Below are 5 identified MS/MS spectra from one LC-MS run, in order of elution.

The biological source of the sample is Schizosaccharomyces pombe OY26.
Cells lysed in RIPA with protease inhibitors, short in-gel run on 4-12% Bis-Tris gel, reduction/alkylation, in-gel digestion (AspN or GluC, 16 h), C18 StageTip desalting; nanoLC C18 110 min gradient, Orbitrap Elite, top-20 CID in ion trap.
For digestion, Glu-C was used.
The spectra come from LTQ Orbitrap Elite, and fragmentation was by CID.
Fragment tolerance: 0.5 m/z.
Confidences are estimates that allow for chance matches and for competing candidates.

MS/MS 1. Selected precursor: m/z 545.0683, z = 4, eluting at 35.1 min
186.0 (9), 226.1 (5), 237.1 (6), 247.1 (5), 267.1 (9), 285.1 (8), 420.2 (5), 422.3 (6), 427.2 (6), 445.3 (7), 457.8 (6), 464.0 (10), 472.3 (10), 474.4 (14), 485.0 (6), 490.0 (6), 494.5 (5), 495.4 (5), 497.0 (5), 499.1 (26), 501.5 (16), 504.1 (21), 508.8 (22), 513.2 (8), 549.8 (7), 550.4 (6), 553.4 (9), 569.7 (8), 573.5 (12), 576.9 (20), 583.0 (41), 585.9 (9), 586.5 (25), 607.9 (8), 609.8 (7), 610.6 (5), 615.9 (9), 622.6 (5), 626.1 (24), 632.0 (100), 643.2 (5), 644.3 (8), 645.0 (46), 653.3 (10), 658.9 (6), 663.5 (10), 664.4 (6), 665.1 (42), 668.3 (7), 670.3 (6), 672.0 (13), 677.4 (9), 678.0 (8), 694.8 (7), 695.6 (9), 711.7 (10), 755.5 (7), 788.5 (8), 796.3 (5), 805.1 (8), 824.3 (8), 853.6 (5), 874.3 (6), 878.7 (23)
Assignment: GKVHGSLARAGKVKSQTPKVE - probable, 90%
Matched peaks: 247.1 [y(2) +VE], 472.3 [y(4) +PK], 788.5 [y(7) +SQT], 878.7 [y(17) 2+], 665.1 [y(19) 3+ +VH], 186.0 [b(2) +GK], 285.1 [b(3) +V], 422.3 [b(4) +H], 695.6 [b(14) 2+], 853.6 [b(17) 2+ +SQT], 267.1 [b(3)-H2O]

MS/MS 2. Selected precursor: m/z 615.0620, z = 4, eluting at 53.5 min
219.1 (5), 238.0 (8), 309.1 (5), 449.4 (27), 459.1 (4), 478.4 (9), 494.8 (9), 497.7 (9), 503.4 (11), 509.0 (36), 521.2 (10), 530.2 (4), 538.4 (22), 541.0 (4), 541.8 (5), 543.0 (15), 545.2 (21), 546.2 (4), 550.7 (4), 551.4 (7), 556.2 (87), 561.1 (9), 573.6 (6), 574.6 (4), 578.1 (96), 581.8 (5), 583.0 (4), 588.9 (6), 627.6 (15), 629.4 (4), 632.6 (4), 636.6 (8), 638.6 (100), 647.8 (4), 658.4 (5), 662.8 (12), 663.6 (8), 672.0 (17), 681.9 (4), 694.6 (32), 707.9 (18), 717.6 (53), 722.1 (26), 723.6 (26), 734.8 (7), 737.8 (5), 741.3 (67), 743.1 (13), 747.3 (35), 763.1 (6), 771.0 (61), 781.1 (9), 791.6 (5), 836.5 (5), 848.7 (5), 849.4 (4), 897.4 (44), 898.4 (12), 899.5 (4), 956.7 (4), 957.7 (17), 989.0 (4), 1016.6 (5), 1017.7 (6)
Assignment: SHKATSDAVPPAEAKPEPVPASAAE - secure, 99%
Matched peaks: 219.1 [y(2) +AE], 545.2 [y(6)], 741.3 [y(8) +PV], 781.1 [y(16) 2+], 1017.7 [y(21) 2+], 897.4 [b(9)], 449.4 [b(9) 2+], 581.8 [b(12) 2+ +PPA], 681.9 [b(14) 2+ +EA], 638.6 [b(19) 3+], 694.6 [b(21) 3+ +PA], 747.3 [b(23) 3+ +SA], 771.0 [b(24) 3+ +A], 497.7 [b(10) 2+ or b(15) 3+], 723.6 [b(22) 3+ or y(15)-H2O 2+], 898.4 [b(9) isotope]

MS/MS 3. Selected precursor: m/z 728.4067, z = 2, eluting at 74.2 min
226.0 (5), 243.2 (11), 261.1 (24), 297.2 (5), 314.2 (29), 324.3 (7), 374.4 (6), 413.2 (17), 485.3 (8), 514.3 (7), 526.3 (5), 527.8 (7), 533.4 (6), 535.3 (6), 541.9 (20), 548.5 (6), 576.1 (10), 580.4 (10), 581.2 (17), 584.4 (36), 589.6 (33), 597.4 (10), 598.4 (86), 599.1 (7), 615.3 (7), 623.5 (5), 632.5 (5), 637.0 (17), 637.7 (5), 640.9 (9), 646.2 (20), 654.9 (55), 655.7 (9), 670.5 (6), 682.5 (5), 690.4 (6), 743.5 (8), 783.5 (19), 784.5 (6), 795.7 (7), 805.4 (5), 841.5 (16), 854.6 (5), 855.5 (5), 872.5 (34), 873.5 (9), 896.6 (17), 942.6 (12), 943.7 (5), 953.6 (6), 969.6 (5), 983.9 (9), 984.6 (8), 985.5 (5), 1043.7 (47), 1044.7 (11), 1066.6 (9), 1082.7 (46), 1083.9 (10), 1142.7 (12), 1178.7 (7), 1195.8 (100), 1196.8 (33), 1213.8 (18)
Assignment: NQAVTTKEPIIIE - secure, 99%
Matched peaks: 261.1 [y(2) +IE], 374.4 [y(3) +I], 584.4 [y(5) +PI], 841.5 [y(7) +KE], 942.6 [y(8) +T], 1043.7 [y(9) +T], 1142.7 [y(10) +V], 1213.8 [y(11) +A], 314.2 [b(3) +NQA], 413.2 [b(4) +V], 514.3 [b(5) +T], 615.3 [b(6) +T], 743.5 [b(7) +K], 872.5 [b(8) +E], 969.6 [b(9) +P], 485.3 [b(9) 2+], 1082.7 [b(10) +I], 541.9 [b(10) 2+], 1195.8 [b(11) +I], 654.9 [b(12) 2+ +I], 297.2 [b(3)-NH3], 597.4 [b(6)-H2O], 854.6 [b(8)-H2O], 1178.7 [b(11)-NH3], 243.2 [b(2) or y(2)-H2O], 873.5 [b(8) isotope], 943.7 [y(8) isotope], 1044.7 [y(9) isotope], 1196.8 [b(11) isotope]

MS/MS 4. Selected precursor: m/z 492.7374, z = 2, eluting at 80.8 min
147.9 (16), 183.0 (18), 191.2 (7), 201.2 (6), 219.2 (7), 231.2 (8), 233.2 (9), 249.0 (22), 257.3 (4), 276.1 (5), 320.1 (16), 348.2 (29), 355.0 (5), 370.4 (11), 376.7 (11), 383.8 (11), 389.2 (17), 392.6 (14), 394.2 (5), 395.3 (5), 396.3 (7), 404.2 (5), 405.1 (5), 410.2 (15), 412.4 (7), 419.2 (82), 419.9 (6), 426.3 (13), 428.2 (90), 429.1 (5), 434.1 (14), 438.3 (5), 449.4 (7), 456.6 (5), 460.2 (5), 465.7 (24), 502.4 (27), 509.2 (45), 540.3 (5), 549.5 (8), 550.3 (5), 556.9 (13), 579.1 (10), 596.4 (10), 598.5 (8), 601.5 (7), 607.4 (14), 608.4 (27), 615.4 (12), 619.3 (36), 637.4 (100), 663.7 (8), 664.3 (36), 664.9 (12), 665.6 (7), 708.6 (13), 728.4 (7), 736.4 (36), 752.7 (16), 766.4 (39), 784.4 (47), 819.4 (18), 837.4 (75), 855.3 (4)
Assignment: (ac)-SAFKPYTE - secure, 99%
Matched peaks: 147.9 [y(1) +E], 249.0 [y(2) +T], 509.2 [y(4) +PY], 637.4 [y(5) +K], 784.4 [y(6) +F], 428.2 [y(7) 2+ +A], 201.2 [b(2) +(ac)-SA], 348.2 [b(3) +F], 736.4 [b(6) +KPY], 837.4 [b(7) +T], 231.2 [y(2)-H2O], 394.2 [y(3)-H2O], 383.8 [y(6)-H2O 2+], 819.4 [b(7)-H2O], 320.1 [a(3)], 419.2 [b(7) 2+ or y(7)-H2O 2+]

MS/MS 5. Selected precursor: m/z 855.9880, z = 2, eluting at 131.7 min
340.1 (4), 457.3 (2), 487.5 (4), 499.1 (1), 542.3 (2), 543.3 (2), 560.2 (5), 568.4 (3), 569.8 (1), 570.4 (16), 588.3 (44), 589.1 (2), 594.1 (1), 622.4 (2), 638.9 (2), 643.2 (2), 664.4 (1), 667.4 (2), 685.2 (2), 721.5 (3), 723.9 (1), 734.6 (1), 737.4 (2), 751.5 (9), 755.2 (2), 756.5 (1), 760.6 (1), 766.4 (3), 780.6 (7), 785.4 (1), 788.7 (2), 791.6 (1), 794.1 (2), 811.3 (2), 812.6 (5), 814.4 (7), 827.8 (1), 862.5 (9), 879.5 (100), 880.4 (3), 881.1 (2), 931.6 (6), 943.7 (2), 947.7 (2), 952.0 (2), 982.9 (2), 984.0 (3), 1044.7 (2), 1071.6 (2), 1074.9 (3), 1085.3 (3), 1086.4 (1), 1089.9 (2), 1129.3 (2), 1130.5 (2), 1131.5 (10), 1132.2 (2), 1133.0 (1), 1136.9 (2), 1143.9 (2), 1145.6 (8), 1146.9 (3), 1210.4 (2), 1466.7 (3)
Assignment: LIQNVVLVPIEFTPE - probable, 90%
Matched peaks: 931.6 [y(8)], 1044.7 [y(9) +L], 1143.9 [y(10) +V], 568.4 [b(5)], 667.4 [b(6) +V], 780.6 [b(7) +L], 879.5 [b(8) +V], 814.4 [y(7)-H2O], 862.5 [b(8)-NH3], 880.4 [b(8) isotope]